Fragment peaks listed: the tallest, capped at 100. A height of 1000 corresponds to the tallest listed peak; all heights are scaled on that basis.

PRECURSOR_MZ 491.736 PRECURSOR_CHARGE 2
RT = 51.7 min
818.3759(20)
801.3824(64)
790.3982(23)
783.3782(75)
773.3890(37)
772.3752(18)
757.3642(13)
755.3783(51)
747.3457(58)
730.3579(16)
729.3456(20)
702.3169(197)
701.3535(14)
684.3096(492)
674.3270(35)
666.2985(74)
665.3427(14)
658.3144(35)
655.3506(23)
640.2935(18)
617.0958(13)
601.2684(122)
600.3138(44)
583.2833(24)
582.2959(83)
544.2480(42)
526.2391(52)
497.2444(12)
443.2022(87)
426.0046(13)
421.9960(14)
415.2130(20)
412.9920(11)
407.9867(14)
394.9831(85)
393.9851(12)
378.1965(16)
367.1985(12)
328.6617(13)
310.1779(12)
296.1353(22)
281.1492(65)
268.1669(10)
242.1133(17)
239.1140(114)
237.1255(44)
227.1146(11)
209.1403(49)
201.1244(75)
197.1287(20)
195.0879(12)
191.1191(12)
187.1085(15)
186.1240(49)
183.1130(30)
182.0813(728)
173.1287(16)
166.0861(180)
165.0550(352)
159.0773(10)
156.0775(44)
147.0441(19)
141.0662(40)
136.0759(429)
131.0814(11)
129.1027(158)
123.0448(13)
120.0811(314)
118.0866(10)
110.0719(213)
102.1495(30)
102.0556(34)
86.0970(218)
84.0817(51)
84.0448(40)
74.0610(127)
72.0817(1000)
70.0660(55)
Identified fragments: 182.08 y1 +Y, 281.15 y2 +V, 239.11 b2 +HT, 296.14 b3 +G, 443.20 b4 +F, 544.25 b5 +T, 601.27 b6 +G, 702.32 b7 +T, 801.38 b8 +V, 526.24 b5-H2O, 684.31 b7-H2O, 783.38 b8-H2O, 674.33 a7, 773.39 a8, 131.08 int(TG-CO), 141.07 int(TG-H2O), 159.08 int(TG), 173.13 int(TV-CO), 183.11 int(TV-H2O), 201.12 int(TV), 72.08 imm V, 74.06 imm T, 110.07 imm H, 120.08 imm F, 136.08 imm Y
Candidate sequences:
1) HTGFTGTVY	secure
Mods: none; Formula: C45H63N11O14; Monoisotopic mass: 981.4556 Da; Share of listed intensity explained: 66%; Bond coverage: 7 of 8; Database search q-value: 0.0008; Neutral mass: 981.457 Da

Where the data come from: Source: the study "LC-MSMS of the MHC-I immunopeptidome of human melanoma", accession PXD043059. Species sampled: Homo sapiens. Data were acquired on peptides that had not been treated with a protease. The mass spectrometer was orbitrap.